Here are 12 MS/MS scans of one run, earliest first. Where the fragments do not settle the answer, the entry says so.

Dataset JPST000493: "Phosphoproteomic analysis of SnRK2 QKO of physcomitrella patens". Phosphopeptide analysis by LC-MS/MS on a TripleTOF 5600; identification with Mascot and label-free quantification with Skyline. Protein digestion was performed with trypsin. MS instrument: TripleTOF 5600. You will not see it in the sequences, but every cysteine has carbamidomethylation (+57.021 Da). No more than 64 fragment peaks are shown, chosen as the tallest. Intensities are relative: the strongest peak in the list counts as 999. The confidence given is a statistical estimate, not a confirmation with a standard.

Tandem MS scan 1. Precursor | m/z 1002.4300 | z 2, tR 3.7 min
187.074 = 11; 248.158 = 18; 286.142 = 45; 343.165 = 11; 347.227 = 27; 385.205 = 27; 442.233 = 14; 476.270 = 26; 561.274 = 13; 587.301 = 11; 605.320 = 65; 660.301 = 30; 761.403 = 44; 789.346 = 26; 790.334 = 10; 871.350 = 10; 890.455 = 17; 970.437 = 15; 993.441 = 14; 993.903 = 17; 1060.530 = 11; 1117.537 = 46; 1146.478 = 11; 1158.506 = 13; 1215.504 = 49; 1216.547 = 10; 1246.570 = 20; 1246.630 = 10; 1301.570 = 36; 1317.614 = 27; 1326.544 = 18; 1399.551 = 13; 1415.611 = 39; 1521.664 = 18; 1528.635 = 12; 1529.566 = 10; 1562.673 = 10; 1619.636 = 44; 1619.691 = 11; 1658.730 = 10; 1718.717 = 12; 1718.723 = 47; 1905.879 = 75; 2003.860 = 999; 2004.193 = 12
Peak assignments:
187.074  b2
248.158  y2
286.142  b3
347.227  y3
385.205  b4
442.233  b5
476.270  y4
587.301  y5-H2O
605.320  y5
660.301  b7
761.403  y7
789.346  b8
890.455  y8
970.437  precursor-CH4SO²⁺
993.441  precursor-H2O²⁺
993.903  precursor-NH3²⁺
1060.530  y10-H3PO4
1117.537  y11-H3PO4
1158.506  y10
1215.504  y11
1246.570  y12-H3PO4
1301.570  b14-H3PO4
1317.614  y13-H3PO4
1326.544  y12-H2O
1399.551  b14
1415.611  y13
1521.664  y15-H3PO4
1619.636  y15
1658.730  b17-H3PO4
1718.717  y16
2003.860  precursor
Possible identities:
  DAVVGM(+15.99)AEGS(+79.97)TEGVEEVTK	75%
  DAVVGM(+15.99)AEGST(+79.97)EGVEEVTK	25%
Neutral mass: 2002.845 Da

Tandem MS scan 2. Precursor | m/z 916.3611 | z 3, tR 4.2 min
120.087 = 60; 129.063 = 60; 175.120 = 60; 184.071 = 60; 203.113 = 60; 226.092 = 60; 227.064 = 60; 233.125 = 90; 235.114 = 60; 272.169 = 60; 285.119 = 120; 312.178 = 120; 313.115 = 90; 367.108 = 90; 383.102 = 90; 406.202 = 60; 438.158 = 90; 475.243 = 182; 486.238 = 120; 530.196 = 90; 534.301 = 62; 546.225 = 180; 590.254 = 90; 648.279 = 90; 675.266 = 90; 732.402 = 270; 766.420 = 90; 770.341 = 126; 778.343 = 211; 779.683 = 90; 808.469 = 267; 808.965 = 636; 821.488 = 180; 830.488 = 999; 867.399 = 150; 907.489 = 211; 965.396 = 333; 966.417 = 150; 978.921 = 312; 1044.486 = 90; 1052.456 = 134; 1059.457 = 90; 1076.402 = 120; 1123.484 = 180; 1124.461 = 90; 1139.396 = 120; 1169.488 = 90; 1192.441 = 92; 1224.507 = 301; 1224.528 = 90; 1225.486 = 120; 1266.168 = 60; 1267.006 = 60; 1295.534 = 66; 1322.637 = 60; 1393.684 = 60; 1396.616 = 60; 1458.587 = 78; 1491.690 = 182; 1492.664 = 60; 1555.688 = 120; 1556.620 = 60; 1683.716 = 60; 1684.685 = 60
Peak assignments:
175.120  y1
285.119  b3-H3PO4
312.178  y2
383.102  b3
475.243  y3
546.225  b6-H3PO4
648.279  y12²⁺
778.343  y14²⁺
965.396  y8
978.921  y19²⁺
1052.456  y20²⁺
1123.484  y10
1192.441  b12
1224.507  y11
1295.534  y12
1458.587  y13
1555.688  y14
1683.716  y16
1684.685  b18-H3PO4
Possible identities:
  TNS(+79.97)SSSFGSEGAPYATSAGGM(+15.99)NDYHR	35%
  T(+79.97)NSSSSFGSEGAPYATSAGGM(+15.99)NDYHR	35%
  TNSSS(+79.97)SFGSEGAPYATSAGGM(+15.99)NDYHR	5%
  TNSS(+79.97)SSFGSEGAPYATSAGGM(+15.99)NDYHR	5%
Neutral mass: 2746.061 Da

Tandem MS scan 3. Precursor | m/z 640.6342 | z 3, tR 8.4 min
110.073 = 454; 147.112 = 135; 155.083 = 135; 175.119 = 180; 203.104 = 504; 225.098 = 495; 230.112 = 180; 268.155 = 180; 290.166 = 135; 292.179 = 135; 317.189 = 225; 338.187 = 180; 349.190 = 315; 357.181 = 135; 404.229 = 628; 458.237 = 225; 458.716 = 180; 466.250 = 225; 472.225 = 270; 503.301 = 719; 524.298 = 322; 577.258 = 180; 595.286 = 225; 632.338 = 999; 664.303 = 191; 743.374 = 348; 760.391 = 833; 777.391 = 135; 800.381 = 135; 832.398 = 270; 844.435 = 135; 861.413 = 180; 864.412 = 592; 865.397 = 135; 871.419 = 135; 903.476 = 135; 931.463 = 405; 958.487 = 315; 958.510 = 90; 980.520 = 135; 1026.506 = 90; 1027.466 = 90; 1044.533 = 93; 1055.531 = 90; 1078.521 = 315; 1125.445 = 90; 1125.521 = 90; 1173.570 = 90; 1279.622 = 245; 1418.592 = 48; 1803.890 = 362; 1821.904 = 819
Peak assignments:
110.073  imm H
175.119  y1
225.098  b2
230.112  internal-TQ
317.189  y3
338.187  b3
404.229  y4
503.301  y5
595.286  b5
632.338  y6
664.303  b6-H2O
743.374  y7-NH3
760.391  y7
777.391  b7-H2O
864.412  b8-H3PO4
958.487  y9
Possible identities:
  HSLQESLS(+79.97)PTQEVSAAR	60%
  HSLQES(+79.97)LSPTQEVSAAR	35%
Neutral mass: 1918.881 Da

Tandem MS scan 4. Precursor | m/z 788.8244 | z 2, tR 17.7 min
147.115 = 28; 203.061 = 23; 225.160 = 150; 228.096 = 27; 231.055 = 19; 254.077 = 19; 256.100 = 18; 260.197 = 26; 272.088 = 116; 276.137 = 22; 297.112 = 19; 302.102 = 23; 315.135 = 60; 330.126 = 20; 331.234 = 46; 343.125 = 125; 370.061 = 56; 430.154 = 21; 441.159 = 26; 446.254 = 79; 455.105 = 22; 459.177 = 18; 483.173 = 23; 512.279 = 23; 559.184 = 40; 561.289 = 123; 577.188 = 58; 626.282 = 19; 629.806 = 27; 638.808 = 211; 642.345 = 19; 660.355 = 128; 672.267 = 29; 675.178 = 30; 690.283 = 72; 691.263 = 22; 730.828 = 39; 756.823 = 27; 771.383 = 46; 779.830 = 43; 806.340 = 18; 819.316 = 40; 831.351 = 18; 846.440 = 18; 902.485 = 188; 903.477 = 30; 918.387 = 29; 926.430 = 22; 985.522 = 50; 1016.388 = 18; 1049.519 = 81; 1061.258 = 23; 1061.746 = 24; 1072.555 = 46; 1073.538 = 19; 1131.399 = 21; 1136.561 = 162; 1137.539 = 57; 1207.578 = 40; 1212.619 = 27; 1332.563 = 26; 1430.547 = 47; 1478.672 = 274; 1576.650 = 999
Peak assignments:
147.115  y1
260.197  y2
272.088  b3-H3PO4
331.234  y3
343.125  b4-H3PO4
370.061  b3
430.154  b5-H3PO4
446.254  y4
561.289  y5
577.188  b6-H3PO4
638.808  y12-H3PO4²⁺
642.345  y6-H2O
660.355  y6
675.178  b6
690.283  b7-H3PO4
756.823  precursor-CH4SO²⁺
771.383  y7-H2O
779.830  precursor-H2O²⁺
819.316  b8-H3PO4
902.485  y8
918.387  b9-H3PO4
985.522  y9-CH4SO
1049.519  y9
1072.555  y10-CH4SO
1131.399  b10
1136.561  y10
1207.578  y11
1332.563  b13-H3PO4
1430.547  b13
1576.650  precursor
Possible identities:
  SDS(+79.97)ASM(+15.99)IEVDDAIK	70%
  S(+79.97)DSASM(+15.99)IEVDDAIK	30%
Neutral mass: 1575.634 Da

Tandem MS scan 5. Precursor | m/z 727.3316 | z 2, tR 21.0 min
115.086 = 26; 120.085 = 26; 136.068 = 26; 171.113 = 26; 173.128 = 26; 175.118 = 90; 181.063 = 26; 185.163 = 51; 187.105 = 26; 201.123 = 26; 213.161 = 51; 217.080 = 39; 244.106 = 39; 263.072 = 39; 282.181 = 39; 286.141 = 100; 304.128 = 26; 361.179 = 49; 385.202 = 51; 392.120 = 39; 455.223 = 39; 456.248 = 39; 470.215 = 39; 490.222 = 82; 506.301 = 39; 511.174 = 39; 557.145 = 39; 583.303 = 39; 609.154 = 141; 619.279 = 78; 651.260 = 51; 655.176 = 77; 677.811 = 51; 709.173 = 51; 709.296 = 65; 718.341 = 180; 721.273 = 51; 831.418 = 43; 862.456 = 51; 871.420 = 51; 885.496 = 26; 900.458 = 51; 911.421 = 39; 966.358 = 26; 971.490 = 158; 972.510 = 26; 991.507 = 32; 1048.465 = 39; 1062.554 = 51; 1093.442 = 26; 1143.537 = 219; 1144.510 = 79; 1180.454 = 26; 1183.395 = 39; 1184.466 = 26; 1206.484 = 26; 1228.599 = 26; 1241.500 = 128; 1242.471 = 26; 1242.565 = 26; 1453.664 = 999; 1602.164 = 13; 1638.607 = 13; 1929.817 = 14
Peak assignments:
175.118  y1
185.163  a2
213.161  b2
286.141  internal-LGD
361.179  y3
385.202  b4
456.248  b5
490.222  y4
619.279  y5
677.811  y12²⁺
718.341  y6
831.418  y7
900.458  y8-H3PO4
971.490  y9-H3PO4
1143.537  y11-H3PO4
1184.466  y10
1241.500  y11
Possible identities:
  VLGDAS(+79.97)IVEEGER	99%
Cleavages seen: 11 of 12 | Neutral mass: 1452.649 Da

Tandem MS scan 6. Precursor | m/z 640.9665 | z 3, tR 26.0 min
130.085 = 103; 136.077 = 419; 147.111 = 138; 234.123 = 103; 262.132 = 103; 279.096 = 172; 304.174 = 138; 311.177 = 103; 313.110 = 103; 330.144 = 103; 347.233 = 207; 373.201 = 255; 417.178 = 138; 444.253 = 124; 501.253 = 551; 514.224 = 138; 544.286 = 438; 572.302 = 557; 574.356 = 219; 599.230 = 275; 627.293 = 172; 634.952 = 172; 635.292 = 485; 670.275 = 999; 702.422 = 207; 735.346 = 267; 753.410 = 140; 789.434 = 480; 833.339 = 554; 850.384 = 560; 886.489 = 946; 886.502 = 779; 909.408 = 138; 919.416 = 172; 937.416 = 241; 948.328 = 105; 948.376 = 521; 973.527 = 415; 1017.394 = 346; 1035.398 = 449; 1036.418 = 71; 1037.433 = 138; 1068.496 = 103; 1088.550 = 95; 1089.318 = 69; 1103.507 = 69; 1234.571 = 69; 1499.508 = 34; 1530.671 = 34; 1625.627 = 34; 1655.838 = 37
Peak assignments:
130.085  y1-NH3
136.077  imm Y
147.111  y1
279.096  internal-YD
304.174  b2
330.144  internal-SQN
347.233  y3
373.201  b3-H3PO4
417.178  b7²⁺
501.253  b5-H3PO4
572.302  b6-H3PO4
574.356  y5
599.230  b5
634.952  precursor-H2O³⁺
635.292  precursor-NH3³⁺
670.275  b6
702.422  y6
735.346  b7-H3PO4
789.434  y7
833.339  b7
850.384  b8-H3PO4
886.502  y8
937.416  b9-H3PO4
948.376  b8
973.527  y9
1017.394  b9-H2O
1035.398  b9
1088.550  y10
1234.571  y11-NH3
Possible identities:
  RFS(+79.97)AGAYDSPSQNISIK	99%
Cleavages seen: 11 of 16 | Neutral mass: 1919.878 Da

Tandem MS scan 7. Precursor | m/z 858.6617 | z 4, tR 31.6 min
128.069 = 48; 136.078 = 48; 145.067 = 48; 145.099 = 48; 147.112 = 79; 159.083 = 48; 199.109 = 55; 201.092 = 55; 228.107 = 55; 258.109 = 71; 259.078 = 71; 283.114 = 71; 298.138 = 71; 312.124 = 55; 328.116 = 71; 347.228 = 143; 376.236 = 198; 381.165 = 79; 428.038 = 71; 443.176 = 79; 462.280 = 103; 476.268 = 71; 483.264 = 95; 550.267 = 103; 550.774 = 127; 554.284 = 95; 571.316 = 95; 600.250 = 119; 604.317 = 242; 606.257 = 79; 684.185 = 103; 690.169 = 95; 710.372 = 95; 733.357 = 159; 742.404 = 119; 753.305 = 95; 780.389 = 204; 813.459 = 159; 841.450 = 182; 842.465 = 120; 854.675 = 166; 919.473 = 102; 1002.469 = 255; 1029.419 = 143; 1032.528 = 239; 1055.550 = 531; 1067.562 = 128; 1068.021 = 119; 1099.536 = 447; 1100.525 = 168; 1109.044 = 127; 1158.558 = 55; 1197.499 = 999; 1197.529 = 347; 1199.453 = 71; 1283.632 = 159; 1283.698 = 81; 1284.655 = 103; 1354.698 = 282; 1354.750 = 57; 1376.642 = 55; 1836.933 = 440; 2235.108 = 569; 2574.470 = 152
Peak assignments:
147.112  y1
258.109  internal-GEA
298.138  internal-EAP
347.228  y3
476.268  y4
550.267  y11-H3PO4²⁺
550.774  y11-H3PO4²⁺+i
554.284  b5-NH3
571.316  b5
813.459  a8
841.450  b8
1002.469  y10-H3PO4
1029.419  y9
1055.550  b10
1099.536  y11-H3PO4
1109.044  b22-H2O²⁺
1197.499  y11
1354.698  b13
1836.933  b18
2235.108  b22
Possible identities:
  RSDIVNGVVDVEAPKGEAPEATPAS(+79.97)EEGAETVK	90%
Cleavages seen: 10 of 32 | Neutral mass: 3430.618 Da

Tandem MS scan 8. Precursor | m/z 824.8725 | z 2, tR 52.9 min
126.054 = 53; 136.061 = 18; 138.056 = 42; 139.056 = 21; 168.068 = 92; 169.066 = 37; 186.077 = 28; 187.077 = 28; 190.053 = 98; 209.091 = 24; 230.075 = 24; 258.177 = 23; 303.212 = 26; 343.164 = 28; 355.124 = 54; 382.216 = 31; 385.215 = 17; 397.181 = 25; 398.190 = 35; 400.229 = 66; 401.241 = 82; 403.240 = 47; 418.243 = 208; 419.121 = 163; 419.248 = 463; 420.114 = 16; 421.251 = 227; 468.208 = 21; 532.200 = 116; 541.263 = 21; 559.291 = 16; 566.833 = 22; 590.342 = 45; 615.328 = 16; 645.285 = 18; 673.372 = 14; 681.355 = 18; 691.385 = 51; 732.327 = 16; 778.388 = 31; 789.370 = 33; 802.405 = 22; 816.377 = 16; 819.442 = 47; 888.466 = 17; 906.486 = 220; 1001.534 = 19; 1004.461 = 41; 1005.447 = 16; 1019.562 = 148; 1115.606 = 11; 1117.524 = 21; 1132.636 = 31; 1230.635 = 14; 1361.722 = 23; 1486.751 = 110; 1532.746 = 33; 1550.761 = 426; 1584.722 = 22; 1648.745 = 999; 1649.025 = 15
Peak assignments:
190.053  b1
303.212  y2
343.164  internal-NDL
355.124  b3-CH4SO
419.121  b3
468.208  b4-CH4SO
532.200  b4
566.833  y10-H3PO4²⁺
590.342  y5-H3PO4
645.285  b5
681.355  y12-H3PO4²⁺
691.385  y6-H3PO4
732.327  b6
789.370  y6
819.442  y7-H3PO4
906.486  y8-H3PO4
1004.461  y8
1019.562  y9-H3PO4
1117.524  y9
1132.636  y10-H3PO4
1230.635  y10
1361.722  y12-H3PO4
1648.745  precursor
Possible identities:
  (+42.01)-M(+15.99)NDLLSQTFS(+79.97)ARK	90%
  (+42.01)-M(+15.99)NDLLSQT(+79.97)FSARK	5%
Cleavages seen: 7 of 12 | Neutral mass: 1647.730 Da

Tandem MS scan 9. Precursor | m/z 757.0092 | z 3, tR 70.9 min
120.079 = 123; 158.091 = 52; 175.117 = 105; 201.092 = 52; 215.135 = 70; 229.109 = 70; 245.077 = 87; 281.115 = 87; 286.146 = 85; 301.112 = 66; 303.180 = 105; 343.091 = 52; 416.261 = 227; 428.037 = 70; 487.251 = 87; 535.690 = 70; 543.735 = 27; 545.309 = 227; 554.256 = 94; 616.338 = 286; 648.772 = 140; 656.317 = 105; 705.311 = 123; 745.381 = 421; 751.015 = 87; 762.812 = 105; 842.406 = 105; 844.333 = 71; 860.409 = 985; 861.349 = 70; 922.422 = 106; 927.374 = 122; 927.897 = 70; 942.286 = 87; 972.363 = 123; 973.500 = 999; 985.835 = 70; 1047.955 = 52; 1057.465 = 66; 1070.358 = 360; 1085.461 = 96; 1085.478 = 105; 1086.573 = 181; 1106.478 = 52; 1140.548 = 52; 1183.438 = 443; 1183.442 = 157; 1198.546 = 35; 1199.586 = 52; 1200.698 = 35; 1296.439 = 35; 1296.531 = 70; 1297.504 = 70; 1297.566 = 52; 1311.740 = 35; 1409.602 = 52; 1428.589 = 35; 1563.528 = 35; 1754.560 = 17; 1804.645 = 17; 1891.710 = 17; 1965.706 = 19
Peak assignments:
120.079  imm F
158.091  y1-NH3
175.117  y1
245.077  internal-DE
286.146  y2-NH3
301.112  internal-GDQ
303.180  y2
416.261  y3
487.251  y8²⁺
535.690  b10²⁺
545.309  y4
616.338  y5
648.772  b12²⁺
656.317  b13-H3PO4²⁺
705.311  b13²⁺
745.381  y6
751.015  precursor-H2O³⁺
762.812  b14²⁺
842.406  y7-H2O
844.333  b9-H3PO4
860.409  y7
927.374  b17²⁺
942.286  b9
972.363  b10-H3PO4
973.500  y8
1047.955  b19²⁺
1070.358  b10
1085.461  b11-H3PO4
1086.573  y9
1183.442  b11
1198.546  b12-H3PO4
1296.531  b12
1409.602  b13
Possible identities:
  S(+79.97)FSSHGSGDQLIIDEAELQR	25%
  SFS(+79.97)SHGSGDQLIIDEAELQR	25%
  SFSS(+79.97)HGSGDQLIIDEAELQR	25%
  SFSSHGS(+79.97)GDQLIIDEAELQR	20%
Neutral mass: 2268.006 Da

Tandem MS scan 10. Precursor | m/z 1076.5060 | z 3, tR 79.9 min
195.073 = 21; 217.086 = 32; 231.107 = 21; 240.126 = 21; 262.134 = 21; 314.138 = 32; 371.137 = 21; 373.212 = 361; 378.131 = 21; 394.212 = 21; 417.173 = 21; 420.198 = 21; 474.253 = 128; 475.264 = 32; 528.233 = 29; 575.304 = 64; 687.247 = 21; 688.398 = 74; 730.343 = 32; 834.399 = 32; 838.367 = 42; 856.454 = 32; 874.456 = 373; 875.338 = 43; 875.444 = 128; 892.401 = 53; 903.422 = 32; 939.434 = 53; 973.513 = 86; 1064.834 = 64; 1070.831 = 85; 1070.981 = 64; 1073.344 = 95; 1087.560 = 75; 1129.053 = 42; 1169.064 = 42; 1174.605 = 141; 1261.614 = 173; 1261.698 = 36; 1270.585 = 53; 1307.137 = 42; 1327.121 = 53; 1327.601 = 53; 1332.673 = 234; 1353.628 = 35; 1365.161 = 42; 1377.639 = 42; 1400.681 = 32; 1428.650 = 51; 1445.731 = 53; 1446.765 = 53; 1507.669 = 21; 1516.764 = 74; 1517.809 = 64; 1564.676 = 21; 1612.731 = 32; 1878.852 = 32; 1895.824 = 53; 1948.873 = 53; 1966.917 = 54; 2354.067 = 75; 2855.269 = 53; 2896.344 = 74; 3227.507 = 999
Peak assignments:
314.138  b3-H2O
373.212  y3
474.253  y4
575.304  y5
688.398  y6
856.454  y8-H2O
874.456  y8
939.434  b17-H2O²⁺
973.513  y9
1070.831  precursor-NH3³⁺
1070.981  b20²⁺
1087.560  y10
1174.605  y11
1261.614  y12
1270.585  b24²⁺
1307.137  y24²⁺
1327.121  b25²⁺
1327.601  b12-NH3
1332.673  y13
1377.639  b26²⁺
1445.731  y14
1516.764  y15
1878.852  b17-NH3
1895.824  b17
1948.873  b18-H2O
1966.917  b18
2354.067  b22
2855.269  b27
2896.344  y27
3227.507  precursor
Possible identities:
  ETTPADTM(+15.99)PRVESS(+79.97)LALASSNVGEITTPEK	35%
  ETTPADTM(+15.99)PRVES(+79.97)SLALASSNVGEITTPEK	30%
  ETTPADT(+79.97)M(+15.99)PRVESSLALASSNVGEITTPEK	15%
  ETT(+79.97)PADTM(+15.99)PRVESSLALASSNVGEITTPEK	5%
Neutral mass: 3226.496 Da

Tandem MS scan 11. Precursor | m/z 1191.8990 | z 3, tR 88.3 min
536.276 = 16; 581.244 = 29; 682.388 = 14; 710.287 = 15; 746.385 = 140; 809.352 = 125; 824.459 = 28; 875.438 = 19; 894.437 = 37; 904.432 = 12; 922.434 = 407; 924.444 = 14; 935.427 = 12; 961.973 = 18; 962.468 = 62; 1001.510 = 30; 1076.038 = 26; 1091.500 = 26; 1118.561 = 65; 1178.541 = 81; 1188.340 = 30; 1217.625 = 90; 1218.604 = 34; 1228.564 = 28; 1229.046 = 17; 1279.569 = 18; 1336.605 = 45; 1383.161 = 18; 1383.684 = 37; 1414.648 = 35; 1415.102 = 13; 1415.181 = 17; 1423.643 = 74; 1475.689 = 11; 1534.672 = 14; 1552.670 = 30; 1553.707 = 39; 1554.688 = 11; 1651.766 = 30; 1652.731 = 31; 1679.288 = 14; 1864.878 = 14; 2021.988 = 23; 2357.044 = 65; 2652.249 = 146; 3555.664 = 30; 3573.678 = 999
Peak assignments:
581.244  b5
682.388  y7-CH4SO
710.287  b6
746.385  y7
809.352  b7
824.459  b8-H3PO4
875.438  y8
904.432  y18²⁺
922.434  b8
961.973  b19²⁺
962.468  y9
1076.038  b21²⁺
1091.500  y10
1118.561  b10
1178.541  y11
1217.625  b11
1228.564  y25²⁺
1279.569  y12
1336.605  y13
1383.161  y28²⁺
1414.648  b28²⁺
1423.643  y14
1534.672  y15-H2O
1552.670  y15
1651.766  y16
1864.878  y19
2021.988  b20
2357.044  y24
2652.249  y27
3573.678  precursor
Possible identities:
  SRS(+79.97)GIEVIPVVGSNSFGGVVESGTSESEPQM(+15.99)GVAK	60%
  S(+79.97)RSGIEVIPVVGSNSFGGVVESGTSESEPQM(+15.99)GVAK	40%
Neutral mass: 3572.675 Da

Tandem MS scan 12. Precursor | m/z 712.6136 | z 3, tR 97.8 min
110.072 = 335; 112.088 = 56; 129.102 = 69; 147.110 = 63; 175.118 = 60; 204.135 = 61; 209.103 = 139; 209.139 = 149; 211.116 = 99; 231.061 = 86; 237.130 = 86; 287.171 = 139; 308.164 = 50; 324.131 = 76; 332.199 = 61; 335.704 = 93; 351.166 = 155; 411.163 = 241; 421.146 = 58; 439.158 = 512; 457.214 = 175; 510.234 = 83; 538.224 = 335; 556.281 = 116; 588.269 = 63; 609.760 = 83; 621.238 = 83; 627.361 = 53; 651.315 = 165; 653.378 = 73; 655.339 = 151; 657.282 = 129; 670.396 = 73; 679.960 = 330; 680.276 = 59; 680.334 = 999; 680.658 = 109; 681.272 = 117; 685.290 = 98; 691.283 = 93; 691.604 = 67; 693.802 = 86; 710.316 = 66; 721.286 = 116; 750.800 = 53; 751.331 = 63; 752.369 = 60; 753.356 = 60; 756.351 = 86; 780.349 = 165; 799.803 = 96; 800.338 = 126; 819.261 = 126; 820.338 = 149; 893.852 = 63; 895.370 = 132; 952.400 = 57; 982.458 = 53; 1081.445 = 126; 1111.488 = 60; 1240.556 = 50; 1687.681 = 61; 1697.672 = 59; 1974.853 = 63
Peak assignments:
110.072  imm H
129.102  y1-H2O
147.110  y1
204.135  y2
209.103  internal-AH
231.061  b2
287.171  y3-CH4SO
324.131  internal-DAH
351.166  y3
411.163  a4
421.146  b4-H2O
439.158  b4
510.234  a5
538.224  b5
609.760  b11²⁺
621.238  y11²⁺
651.315  b6
679.960  precursor-H3PO4³⁺
691.283  precursor-CH4SO³⁺
693.802  b13-H3PO4²⁺
721.286  y7-H3PO4
780.349  b7
799.803  y14²⁺
800.338  y15-H3PO4²⁺
819.261  y7
820.338  y8-H3PO4
895.370  b8
952.400  b9
1081.445  b10
1687.681  b16-H3PO4
1697.672  y15
Possible identities:
  DDAHVLEDGEHVS(+79.97)GEDM(+15.99)GK	99%
Cleavages seen: 13 of 18 | Neutral mass: 2134.819 Da